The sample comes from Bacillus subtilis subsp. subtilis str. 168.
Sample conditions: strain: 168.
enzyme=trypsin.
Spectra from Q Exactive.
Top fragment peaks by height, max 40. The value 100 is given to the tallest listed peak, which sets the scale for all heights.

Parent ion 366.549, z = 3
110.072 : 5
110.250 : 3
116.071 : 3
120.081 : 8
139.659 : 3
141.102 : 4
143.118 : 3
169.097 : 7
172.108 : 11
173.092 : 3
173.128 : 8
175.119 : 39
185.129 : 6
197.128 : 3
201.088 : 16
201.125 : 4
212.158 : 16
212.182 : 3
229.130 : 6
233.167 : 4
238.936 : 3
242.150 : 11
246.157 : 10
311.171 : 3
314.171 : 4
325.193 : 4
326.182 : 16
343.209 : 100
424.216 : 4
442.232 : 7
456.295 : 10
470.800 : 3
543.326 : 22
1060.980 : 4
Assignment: AGLAEISLPAR
Confidence in the match: 99%
Mods: none
Monoisotopic mass: 1096.6241 Da
Intensity explained: 81%
Bond coverage: 7 of 10
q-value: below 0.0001
Protein's organism: Bacillus subtilis
Precursor neutral mass: 1096.625 Da
Peak assignments: 141.102 = internal PA-CO; 169.097 = internal PA; 172.108 = y3++; 173.092 = internal AE-CO; 173.128 = internal IS-CO; 175.119 = y1+; 185.129 = internal LA; 201.088 = internal AE; 201.125 = internal IS; 229.130 = y2-NH3+; 242.150 = b3+; 246.157 = y2+; 314.171 = internal LAE; 326.182 = y3-NH3+; 343.209 = y3+; 424.216 = b5-H2O+; 442.232 = b5+; 456.295 = y4+; 543.326 = y5+